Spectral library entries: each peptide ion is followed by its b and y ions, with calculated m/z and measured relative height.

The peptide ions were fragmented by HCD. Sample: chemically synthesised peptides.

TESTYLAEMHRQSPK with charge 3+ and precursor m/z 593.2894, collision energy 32
147.11 7 y1
231.10 32 b2
244.17 14 y2
318.13 4 b3
331.20 3 y3
376.71 1 y6++
442.23 4 y7++
459.26 1 y4
506.75 3 y8++
542.27 17 y9++
598.81 24 y10++
615.36 5 y5
680.35 26 y11++
730.87 17 y12++
752.42 7 y6
774.39 100 y13++
816.38 1 b14++
838.91 10 y14++
883.46 6 y7
1012.50 5 y8
1083.54 10 y9
1196.62 3 y10

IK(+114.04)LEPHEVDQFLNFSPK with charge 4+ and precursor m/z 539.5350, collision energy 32
147.11 8 y1
244.17 59 y2
331.20 22 y3
353.20 2 y6++
356.23 13 b2
416.74 6 b6++
469.31 4 b3
478.27 17 y4
481.26 23 b7++
530.79 15 b8++
588.31 49 b9++
592.31 100 y5
597.81 12 y10++
598.36 10 b4
652.34 86 b10++
670.34 2 b16+++
705.39 43 y6
725.87 22 b11++
832.47 4 b6
852.46 6 y7
961.51 5 b7
1175.61 5 b9
1303.66 4 b10

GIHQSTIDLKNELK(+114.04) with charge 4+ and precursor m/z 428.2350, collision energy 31
131.08 2 y1++
171.11 6 b2
252.14 2 y3++
261.16 100 y1
308.17 33 b3
312.66 6 b6++
369.20 2 b7++
374.24 23 y2
429.76 5 y6++
436.23 31 b4
468.26 9 y11+++
483.26 6 b9++
487.27 14 y7++
503.28 16 y3
523.26 19 b5
543.81 3 y8++
604.33 6 b11++
617.33 7 y4
624.31 57 b6
668.85 8 b12++
737.39 3 b7
745.42 24 y5
852.42 8 b8
858.50 5 y6
965.51 5 b9
973.53 6 y7

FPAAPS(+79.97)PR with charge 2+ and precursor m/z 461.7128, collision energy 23
175.12 3 y1
245.13 29 b2
272.17 45 y2
316.17 38 b3
387.20 19 b4
388.18 100 y7++
536.22 22 y4
607.26 8 y5
651.25 7 b6
678.30 40 y6
775.35 14 y7

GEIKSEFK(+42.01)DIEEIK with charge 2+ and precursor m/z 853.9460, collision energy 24
147.11 16 y1
187.07 3 b2
260.20 25 y2
300.16 18 b3
389.24 12 y3
428.25 10 b4
515.28 7 b5
518.28 13 y4
595.31 5 b10++
631.37 25 y5
640.32 13 y10++
644.33 7 b6
659.83 12 b11++
704.37 66 y11++
724.35 18 b12++
746.39 19 y6
760.91 96 y12++
791.39 5 b7
916.50 18 y7
961.50 16 b8
1063.57 21 y8
1076.53 21 b9
1189.61 7 b10
1192.61 21 y9
1279.64 100 y10
1318.65 7 b11
1407.74 12 y11
1447.70 19 b12
1560.78 6 b13